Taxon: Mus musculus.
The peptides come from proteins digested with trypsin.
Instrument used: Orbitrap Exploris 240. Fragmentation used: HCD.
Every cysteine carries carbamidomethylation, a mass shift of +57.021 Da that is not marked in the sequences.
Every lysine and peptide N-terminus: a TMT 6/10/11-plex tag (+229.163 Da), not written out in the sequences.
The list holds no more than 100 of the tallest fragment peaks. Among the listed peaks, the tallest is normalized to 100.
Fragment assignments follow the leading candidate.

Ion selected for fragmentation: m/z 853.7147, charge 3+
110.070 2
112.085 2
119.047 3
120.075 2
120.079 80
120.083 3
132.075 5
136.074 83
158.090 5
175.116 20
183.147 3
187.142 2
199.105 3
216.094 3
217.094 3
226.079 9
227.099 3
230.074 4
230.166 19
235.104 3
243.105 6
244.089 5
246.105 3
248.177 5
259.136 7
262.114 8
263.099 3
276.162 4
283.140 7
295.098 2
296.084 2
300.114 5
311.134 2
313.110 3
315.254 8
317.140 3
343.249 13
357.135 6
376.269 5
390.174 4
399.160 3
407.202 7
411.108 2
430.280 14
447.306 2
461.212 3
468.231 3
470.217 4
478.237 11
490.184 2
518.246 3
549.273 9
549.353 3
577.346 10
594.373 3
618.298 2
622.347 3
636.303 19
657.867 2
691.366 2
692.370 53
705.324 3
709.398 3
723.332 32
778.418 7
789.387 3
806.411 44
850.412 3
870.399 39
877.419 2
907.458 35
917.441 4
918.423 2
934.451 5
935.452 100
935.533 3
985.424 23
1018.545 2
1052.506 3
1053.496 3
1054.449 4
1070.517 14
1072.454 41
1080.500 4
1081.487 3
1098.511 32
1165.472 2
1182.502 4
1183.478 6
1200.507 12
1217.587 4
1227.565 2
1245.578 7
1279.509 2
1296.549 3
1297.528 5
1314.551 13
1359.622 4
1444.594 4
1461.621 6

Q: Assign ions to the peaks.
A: 112.085 = immonium R-NH3; 120.079 = immonium F; 136.074 = immonium Y; 158.090 = y1-NH3; 175.116 = y1; 216.094 = internal-QS; 217.094 = internal-SF-H2O; 226.079 = internal-NE-H2O; 230.074 = internal-DN; 230.166 = cleaved tag; 235.104 = internal-SF; 243.105 = internal-NQ; 244.089 = internal-NE; 246.105 = internal-SSA; 259.136 = y2-NH3; 262.114 = internal-FN; 263.099 = internal-FD; 276.162 = y2; 283.140 = internal-YF-CO; 311.134 = internal-YF; 315.254 = a1; 317.140 = internal-SSAA; 343.249 = b1; 390.174 = y3-NH3; 407.202 = y3; 430.280 = b2; 461.212 = y4-NH3; 478.237 = y4; 549.273 = y5; 549.353 = a3; 577.346 = b3; 618.298 = y6-H2O; 636.303 = y6; 692.370 = b4; 705.324 = y7-H2O; 723.332 = y7; 778.418 = a5; 789.387 = b5-NH3; 806.411 = b5; 870.399 = y8; 907.458 = a6; 917.441 = b6-H2O; 918.423 = b6-NH3; 935.452 = b6; 985.424 = y9; 1054.449 = y10-H2O; 1070.517 = a7; 1072.454 = y10; 1080.500 = b7-H2O; 1081.487 = b7-NH3; 1098.511 = b7; 1182.502 = y11-H2O; 1183.478 = y11-NH3; 1200.507 = y11; 1217.587 = a8; 1227.565 = b8-H2O; 1245.578 = b8; 1296.549 = y12-H2O; 1297.528 = y12-NH3; 1314.551 = y12; 1359.622 = b9; 1444.594 = y13-NH3; 1461.621 = y13

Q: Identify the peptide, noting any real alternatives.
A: ISFDNEYFNQSDFSSAAMTR
Match probability: 99%

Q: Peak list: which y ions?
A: y1, y2, y3, y4, y5, y6, y7, y8, y9, y10, y11, y12 and y13.

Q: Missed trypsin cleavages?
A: No, none.